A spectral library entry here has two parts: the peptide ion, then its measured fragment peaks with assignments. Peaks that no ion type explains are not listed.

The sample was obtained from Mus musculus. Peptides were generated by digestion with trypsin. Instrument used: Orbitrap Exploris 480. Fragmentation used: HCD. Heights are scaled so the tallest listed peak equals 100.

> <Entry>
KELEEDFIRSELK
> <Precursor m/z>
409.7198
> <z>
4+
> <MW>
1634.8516
peak_mz;INTENSITY;ion
615.319;67.63;b10-H2O++
568.806;58.98;y9++
504.284;100.00;y8++
446.763;61.18;y7++
373.232;56.79;y6++
371.229;44.80;b3
260.199;71.34;y2
Estimated probability: 0.99